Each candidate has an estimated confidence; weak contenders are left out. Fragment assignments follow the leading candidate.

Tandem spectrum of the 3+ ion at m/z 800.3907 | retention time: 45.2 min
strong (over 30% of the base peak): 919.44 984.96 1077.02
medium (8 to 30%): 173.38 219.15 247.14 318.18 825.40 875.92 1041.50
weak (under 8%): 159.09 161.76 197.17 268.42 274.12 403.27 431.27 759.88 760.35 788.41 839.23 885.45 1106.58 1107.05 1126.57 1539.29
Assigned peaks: {"219.15": "a2", "247.14": "b2", "318.18": "b3", "403.27": "a4", "431.27": "b4", "759.88": "y13²⁺", "825.40": "y14²⁺", "875.92": "y15²⁺", "919.44": "y16²⁺", "984.96": "y17²⁺", "1041.50": "y18²⁺", "1077.02": "y19²⁺", "1126.57": "y20²⁺"}
Potential peptides: {"FVALMSTMSEVLALESDDRER": 0.90}
Modified residues: none
Elemental formula: C101H167N27O36S2
Calculated monoisotopic mass: 2398.1508 Da
Share of listed intensity explained: 86%
Bond coverage: 8 of 20
Species: Ferrimicrobium acidiphilum
Measured neutral mass: 2398.150 Da
Stretches of unproven order: S9-R21

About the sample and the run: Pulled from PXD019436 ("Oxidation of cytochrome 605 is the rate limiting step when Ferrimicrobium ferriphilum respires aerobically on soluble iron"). Biological source: Ferrimicrobium acidiphilum DSM 19497. Sample details: strain: DSM 19497; material: cells. The enzyme used for digestion was trypsin. Instrument: Orbitrap Fusion (fragmentation by HCD).